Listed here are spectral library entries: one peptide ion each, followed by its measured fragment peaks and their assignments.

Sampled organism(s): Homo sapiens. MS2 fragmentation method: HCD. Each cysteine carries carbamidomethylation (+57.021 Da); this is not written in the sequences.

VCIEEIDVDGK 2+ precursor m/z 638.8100
101.072 104
102.055 225 [immonium E]
104.053 73
110.072 68
112.076 98
117.103 468
120.081 295
129.103 498 [y1-18]
130.087 213 [y1-17]
133.044 113 [immonium C(cam)]
136.076 303
141.103 78
143.118 273
147.113 403 [y1]
157.134 36
159.078 34
159.091 51
159.113 69
169.098 76
171.113 137
173.092 81
173.129 140
183.113 74
183.150 197
185.092 53
185.165 143
187.072 63
187.109 66 [y2-17]
187.144 125
197.129 62
199.073 43
201.087 229
201.124 136
204.135 202 [y2]
211.145 113
212.104 60
213.087 106
213.159 66
215.140 231
217.083 110
218.150 63
229.119 68
232.112 210 [a2]
241.082 65
243.081 328
243.134 181
244.132 55
245.077 150
246.128 336
253.076 80
258.109 36
259.094 59
260.107 1000 [b2]
260.197 75
262.140 98
274.124 122
282.181 135
284.124 57
300.155 85
301.154 35 [y3-18]
312.155 67
319.162 234 [y3]
372.176 103 [int IEE]
373.190 94 [b3]
375.223 63
402.132 103
403.164 71 [int CIE]
417.178 201
418.230 190 [y4]
465.189 55
507.206 34
520.706 80
530.212 78
532.206 59 [int CIEE]
533.259 288 [y5]
550.222 66
589.275 98 [y10^2]
600.286 67
642.392 135
645.313 53
646.345 166 [y6]
665.257 67
736.293 86
757.359 82
775.387 263 [y7]
776.380 99
792.818 58
833.348 363
838.355 58
886.416 139 [y8-18]
904.428 639 [y8]
921.398 62
953.377 80
991.507 59
1017.512 697 [y9]
1062.490 68
1063.505 103
1066.477 139
1104.614 54
1177.537 89 [y10]
ID confidence: 0.99